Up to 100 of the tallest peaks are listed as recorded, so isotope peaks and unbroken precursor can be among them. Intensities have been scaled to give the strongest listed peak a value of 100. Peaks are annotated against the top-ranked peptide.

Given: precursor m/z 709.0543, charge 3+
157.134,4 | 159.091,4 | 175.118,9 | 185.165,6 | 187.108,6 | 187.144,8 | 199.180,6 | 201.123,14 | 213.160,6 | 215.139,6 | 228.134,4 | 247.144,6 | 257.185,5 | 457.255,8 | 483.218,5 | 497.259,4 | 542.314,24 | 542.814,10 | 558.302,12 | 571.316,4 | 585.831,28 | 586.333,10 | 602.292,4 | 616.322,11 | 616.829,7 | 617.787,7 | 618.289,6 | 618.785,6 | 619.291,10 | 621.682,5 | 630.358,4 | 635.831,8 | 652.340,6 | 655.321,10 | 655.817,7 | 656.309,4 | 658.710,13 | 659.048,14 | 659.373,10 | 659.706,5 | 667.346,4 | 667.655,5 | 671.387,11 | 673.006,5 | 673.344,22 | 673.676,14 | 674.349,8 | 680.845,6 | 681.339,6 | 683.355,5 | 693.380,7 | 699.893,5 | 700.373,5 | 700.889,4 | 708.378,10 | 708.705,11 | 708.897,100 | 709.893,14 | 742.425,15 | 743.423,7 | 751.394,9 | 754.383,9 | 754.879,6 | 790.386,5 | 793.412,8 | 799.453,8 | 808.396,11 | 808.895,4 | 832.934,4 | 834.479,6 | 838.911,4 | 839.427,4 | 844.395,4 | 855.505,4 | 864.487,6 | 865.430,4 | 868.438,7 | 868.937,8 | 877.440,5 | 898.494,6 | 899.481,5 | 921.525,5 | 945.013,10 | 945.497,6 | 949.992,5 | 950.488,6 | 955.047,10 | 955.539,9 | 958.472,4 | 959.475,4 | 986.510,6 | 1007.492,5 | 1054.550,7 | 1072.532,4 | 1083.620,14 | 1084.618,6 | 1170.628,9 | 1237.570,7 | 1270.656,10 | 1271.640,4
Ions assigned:
175.118	y(1) +R
457.255	y(4) +PGQ
558.302	y(5) +T
671.387	y(6) +I
742.425	y(7) +A
855.505	y(8) +I
949.992	y(18) 2+
799.453	b(7)
571.316	b(11) 2+
1270.656	b(12) +E
635.831	b(12) 2+
683.355	b(13)-H2O 2+
199.180	a(2)
743.423	y(7) iso1
950.488	y(18) 2+ iso1
Assignment: ILSGK[+58.0055]LEPTSGEIAITPGQR
Confidence: 35%
Precursor neutral mass: 2124.141 Da

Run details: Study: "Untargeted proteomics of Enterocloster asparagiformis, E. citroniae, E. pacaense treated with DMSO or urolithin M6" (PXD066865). The sample: material: cell lysate; treatment: vehicle (DMSO); time: 4 h. The protease here was trypsin. MS used: Orbitrap Fusion.